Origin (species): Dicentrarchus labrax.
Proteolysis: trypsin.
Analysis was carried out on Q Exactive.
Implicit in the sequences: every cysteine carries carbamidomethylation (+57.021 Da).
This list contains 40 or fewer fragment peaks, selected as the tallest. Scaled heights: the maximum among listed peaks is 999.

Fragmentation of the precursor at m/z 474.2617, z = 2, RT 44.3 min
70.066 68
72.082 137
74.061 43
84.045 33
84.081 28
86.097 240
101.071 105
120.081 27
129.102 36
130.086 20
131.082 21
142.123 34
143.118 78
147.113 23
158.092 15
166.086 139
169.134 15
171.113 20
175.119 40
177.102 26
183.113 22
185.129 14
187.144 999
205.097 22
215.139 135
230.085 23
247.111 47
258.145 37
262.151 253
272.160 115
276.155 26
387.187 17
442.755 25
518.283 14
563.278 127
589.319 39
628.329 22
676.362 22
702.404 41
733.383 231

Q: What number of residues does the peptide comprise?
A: Residues: 9.

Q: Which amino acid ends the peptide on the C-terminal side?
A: R, that is, arginine.

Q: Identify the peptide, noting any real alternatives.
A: TIGISVDSR (very strong)

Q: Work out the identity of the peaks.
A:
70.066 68 ?
72.082 137 imm V
74.061 43 a1
84.045 33 ?
84.081 28 ?
86.097 240 imm L/I
101.071 105 ?
120.081 27 ?
129.102 36 ?
130.086 20 ?
131.082 21 ?
142.123 34 ?
143.118 78 IG-CO internal
147.113 23 ?
158.092 15 y1-NH3
166.086 139 ?
169.134 15 ?
171.113 20 IG internal
175.119 40 y1
177.102 26 ?
183.113 22 ?
185.129 14 ?
187.144 999 a2
205.097 22 ?
215.139 135 b2
230.085 23 ?
247.111 47 ?
258.145 37 GIS internal
262.151 253 y2
272.160 115 b3
276.155 26 ?
387.187 17 ?
442.755 25 ?
518.283 14 ?
563.278 127 y5
589.319 39 ?
628.329 22 ?
676.362 22 y6
702.404 41 ?
733.383 231 y7

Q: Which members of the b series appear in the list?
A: b2 and b3.